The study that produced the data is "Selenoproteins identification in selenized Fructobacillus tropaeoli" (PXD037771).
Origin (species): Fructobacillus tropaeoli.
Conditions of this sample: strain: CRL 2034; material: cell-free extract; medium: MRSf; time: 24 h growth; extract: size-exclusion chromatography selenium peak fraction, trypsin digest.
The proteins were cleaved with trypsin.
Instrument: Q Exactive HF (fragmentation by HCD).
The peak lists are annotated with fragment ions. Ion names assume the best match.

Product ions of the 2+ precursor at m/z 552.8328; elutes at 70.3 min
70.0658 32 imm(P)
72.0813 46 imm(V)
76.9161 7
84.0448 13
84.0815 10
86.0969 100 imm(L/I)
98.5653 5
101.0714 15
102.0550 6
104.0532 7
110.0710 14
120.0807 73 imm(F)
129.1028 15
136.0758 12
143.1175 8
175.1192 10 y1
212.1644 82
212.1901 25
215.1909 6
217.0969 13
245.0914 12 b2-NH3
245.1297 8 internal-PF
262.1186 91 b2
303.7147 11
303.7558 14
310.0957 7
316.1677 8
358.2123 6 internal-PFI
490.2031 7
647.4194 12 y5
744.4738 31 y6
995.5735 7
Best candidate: FNVPFIVLR
Estimated confidence: 0.98
Modifications: none | Theoretical neutral mass: 1103.6492 Da | Explained intensity: 59% | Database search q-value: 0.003 | Neutral mass: 1103.651 Da